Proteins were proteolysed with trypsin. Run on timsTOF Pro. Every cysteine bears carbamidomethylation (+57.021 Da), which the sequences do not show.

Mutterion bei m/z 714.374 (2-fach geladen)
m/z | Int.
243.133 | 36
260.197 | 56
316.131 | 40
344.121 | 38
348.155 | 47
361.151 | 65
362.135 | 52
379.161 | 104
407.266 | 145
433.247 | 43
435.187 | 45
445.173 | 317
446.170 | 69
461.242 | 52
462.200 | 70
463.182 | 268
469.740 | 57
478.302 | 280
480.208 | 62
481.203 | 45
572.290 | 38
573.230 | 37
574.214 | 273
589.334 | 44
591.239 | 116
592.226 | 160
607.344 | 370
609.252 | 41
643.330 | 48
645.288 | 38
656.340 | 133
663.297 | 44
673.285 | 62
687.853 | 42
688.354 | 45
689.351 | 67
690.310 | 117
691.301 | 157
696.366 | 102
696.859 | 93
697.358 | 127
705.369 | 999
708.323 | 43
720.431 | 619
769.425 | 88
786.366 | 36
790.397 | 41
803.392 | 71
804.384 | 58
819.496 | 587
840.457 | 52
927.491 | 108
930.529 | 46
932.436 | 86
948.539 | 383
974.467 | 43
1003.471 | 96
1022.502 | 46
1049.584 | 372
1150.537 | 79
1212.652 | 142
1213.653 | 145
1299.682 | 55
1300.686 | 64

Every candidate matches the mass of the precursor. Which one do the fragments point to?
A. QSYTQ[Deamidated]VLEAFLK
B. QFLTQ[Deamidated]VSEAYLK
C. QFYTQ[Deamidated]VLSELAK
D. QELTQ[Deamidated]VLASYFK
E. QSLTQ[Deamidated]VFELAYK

A, QSYTQ[Deamidated]VLEAFLK. Matched b and y fragment ions: 14 for A, 3 for B, 1 for C, 1 for D and 2 for E.

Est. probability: 0.99
Assignments: 243.133 int(LE) | 260.197 y2 | 348.155 int(EAF) | 361.151 b3-H2O | 362.135 b3-NH3 | 379.161 b3 | 407.266 y3 | 461.242 int(LEAF) | 462.200 b4-H2O | 463.182 b4-NH3 | 478.302 y4 | 480.208 b4 | 589.334 y5-H2O | 591.239 b5-H2O | 592.226 b5-NH3 | 607.344 y5 | 609.252 b5 | 690.310 b6-H2O | 705.369 precursor-H2O++ | 708.323 b6 | 720.431 y6 | 803.392 b7-H2O | 804.384 b7-NH3 | 819.496 y7 | 930.529 y8-H2O | 932.436 b8-H2O | 948.539 y8 | 1003.471 b9-H2O | 1049.584 y9 | 1150.537 b10-H2O | 1212.652 y10 | 1213.653 y10 13C | 1299.682 y11 | 1300.686 y11 13C